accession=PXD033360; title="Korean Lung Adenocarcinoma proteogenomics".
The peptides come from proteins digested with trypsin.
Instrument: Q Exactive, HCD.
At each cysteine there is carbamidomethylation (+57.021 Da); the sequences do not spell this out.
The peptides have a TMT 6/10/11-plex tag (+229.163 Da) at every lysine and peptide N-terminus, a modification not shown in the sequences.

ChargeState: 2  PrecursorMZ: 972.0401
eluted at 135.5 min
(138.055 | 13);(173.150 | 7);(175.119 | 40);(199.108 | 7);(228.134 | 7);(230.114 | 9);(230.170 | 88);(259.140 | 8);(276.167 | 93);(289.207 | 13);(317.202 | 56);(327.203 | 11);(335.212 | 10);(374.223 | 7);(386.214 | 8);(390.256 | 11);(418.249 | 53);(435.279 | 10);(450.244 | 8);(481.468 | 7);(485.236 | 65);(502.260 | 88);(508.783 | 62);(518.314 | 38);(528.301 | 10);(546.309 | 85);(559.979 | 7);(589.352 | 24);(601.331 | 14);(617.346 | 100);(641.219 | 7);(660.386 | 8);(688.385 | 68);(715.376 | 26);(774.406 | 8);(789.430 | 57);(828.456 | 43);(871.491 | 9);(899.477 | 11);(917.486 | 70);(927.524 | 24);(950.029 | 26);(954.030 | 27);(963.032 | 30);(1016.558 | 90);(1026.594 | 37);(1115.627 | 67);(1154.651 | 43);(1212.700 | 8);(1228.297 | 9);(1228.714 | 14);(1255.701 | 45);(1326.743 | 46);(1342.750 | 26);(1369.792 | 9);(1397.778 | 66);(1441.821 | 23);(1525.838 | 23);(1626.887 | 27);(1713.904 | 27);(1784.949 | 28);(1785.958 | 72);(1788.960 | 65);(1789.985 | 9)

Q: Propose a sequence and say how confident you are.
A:
1. STQAATQVVLNVPETR (confidence 99%)

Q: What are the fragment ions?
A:
b4 617.346
y2 276.167
b8 1016.558
y4 502.260
whole tag 230.170
b3 546.309
b7 917.486
b5 688.385
b9 1115.627
y13 1397.778
y4-NH3 485.236
b6 789.430
b1 317.202
b2 418.249
y12 1326.743
y11 1255.701
y7 828.456
y10 1154.651
y1 175.119
a3 518.314
y9 1026.594
precursor-H2O(2+) 963.032
y15 1626.887
y6 715.376
b11 1342.750
y8 927.524
a4 589.352
y14 1525.838
b12 1441.821
b10 1228.714
y5 601.331
a1 289.207
a2 390.256
int(QVV) 327.203
b7-H2O 899.477
b3-H2O 528.301
int(TQ) 230.114
y2-NH3 259.140
a5 660.386
int(QV) 228.134

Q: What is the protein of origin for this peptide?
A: Mitochondrial-processing peptidase subunit beta (PMPCB, O75439), residues 44 to 59.

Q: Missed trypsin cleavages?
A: No missed cleavages.

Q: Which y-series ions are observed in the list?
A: y1, y2, y4, y5, y6, y7, y8, y9, y10, y11, y12, y13, y14 and y15.

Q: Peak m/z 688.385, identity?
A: Ion: b5. m/z: 688.385. Corresponds to the first 5 residues (STQAA), charge 1+.